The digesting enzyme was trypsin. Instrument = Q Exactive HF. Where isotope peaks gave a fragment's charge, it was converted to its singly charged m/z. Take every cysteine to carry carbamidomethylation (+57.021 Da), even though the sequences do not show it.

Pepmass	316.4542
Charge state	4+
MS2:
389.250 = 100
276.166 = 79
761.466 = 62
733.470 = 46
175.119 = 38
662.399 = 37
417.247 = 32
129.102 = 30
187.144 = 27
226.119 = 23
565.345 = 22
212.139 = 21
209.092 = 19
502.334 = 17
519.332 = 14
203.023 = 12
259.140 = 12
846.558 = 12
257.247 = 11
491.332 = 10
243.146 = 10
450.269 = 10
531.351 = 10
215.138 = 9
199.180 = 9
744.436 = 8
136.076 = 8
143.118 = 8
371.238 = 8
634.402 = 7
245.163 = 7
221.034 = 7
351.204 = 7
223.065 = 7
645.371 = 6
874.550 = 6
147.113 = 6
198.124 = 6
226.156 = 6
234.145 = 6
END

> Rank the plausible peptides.
NKPKPPVIITR - firm, 98%

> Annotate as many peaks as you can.
y(1)	175.119
int(IT-CO)	187.144
int(IT)	215.138
b(2)-NH3	226.119
int(KP)	226.156
b(2)	243.146
y(2)-NH3	259.140
y(2)	276.166
y(3)-H2O	371.238
y(3)	389.250
y(4)	502.334
int(PKPPV)	519.332
b(5)	565.345
a(6)	634.402
b(6)-NH3	645.371
b(6)	662.399
a(7)	733.470
b(7)-NH3	744.436
b(7)	761.466
a(8)	846.558
b(8)	874.550

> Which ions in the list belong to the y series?
y1, y2, y3 and y4.

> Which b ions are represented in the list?
b2, b5, b6, b7 and b8.